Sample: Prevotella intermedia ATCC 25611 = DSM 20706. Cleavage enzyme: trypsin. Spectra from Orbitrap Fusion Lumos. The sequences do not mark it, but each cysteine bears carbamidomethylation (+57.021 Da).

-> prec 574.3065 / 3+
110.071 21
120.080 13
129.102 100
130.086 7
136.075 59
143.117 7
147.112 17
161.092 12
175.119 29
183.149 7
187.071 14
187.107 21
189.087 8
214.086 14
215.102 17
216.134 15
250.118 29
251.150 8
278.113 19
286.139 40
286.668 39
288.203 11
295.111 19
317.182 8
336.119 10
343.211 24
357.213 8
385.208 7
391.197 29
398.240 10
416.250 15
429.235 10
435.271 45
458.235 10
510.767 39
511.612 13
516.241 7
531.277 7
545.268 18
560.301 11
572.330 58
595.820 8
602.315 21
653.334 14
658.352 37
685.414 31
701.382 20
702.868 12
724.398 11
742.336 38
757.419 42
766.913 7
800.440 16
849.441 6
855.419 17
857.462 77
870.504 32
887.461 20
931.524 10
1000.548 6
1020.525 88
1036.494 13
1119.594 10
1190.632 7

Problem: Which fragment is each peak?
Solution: y1 +R = 175.119 | y2 +I = 288.203 | y3 +F = 435.271 | y4 +H = 572.330 | y4(2+) = 286.668 | y5 +I = 685.414 | y5(2+) = 343.211 | y6 +D = 800.440 | y7 +G = 857.462 | y7(2+) = 429.235 | y8 +Y = 1020.525 | y8(2+) = 510.767 | y9 +V = 1119.594 | y9(2+) = 560.301 | y10 +A = 1190.632 | y10(2+) = 595.820 | y11(2+) +D = 653.334 | y12(2+) +V = 702.868 | y13(2+) +K = 766.913 | y13(3+) = 511.612 | b2 +TS = 189.087 | b3 +K = 317.182 | b4 +V = 416.250 | b5 +D = 531.277 | b6 +A = 602.315 | b7 +V = 701.382 | b10 +YGD = 1036.494 | b4-18 = 398.240 | a2 = 161.092 | int DA = 187.071 | int VD-28 = 187.107 | int VD = 215.102 | int SK = 216.134 | int IH = 251.150 | int VDA = 286.139 | int YGD = 336.119 | int VDAV = 385.208 | imm(H) = 110.071 | imm(F) = 120.080 | imm(Y) = 136.075

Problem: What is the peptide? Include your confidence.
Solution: TSKVDAVYGDIHFIR
Reliability: secure
Probably co-isolated: NYLVLSGPER [z=2] - b2 = 278.113 | b3 = 391.197 | y4 = 458.235 | y5 = 545.268 | y6 = 658.352 | y7 = 757.419 | y8 = 870.504